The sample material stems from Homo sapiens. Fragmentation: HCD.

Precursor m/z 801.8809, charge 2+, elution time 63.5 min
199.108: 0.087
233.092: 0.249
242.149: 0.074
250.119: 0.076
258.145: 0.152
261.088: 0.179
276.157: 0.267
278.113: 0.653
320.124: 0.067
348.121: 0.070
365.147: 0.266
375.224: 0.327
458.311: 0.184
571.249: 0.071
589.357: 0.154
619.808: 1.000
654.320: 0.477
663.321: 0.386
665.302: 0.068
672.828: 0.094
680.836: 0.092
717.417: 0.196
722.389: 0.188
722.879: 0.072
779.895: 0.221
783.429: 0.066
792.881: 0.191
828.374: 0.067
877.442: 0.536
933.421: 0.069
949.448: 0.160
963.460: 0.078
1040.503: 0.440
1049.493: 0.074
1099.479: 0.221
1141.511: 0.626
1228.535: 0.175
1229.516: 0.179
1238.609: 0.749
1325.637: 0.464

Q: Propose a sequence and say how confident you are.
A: YNSPTYC[Carbamidomethyl]QTIVEK [99%]

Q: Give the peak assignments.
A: 199.108 [int(PT)] | 250.119 [a2+] | 258.145 [y2-H2O+] | 261.088 [b2-NH3+] | 276.157 [y2+] | 278.113 [b2+] | 348.121 [b3-NH3+] | 365.147 [b3+] | 375.224 [y3+] | 589.357 [y5+] | 619.808 [y10++] | 654.320 [y11-H2O++] | 663.321 [y11++] | 717.417 [y6+] | 792.881 [prec-H2O++] | 877.442 [y7+] | 1040.503 [y8+] | 1228.535 [b10+] | 1238.609 [y10+] | 1325.637 [y11+]

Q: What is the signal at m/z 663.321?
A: Assignment for m/z 663.321: y11++, i.e. the last 11 residues (SPTYCQTIVEK), charge 2+.

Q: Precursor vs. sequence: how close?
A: The m/z calculates to 801.8771, so the error is +4.8 ppm.

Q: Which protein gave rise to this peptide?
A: SEC23-interacting protein (SEC23IP, Q9Y6Y8), residues 542 to 554.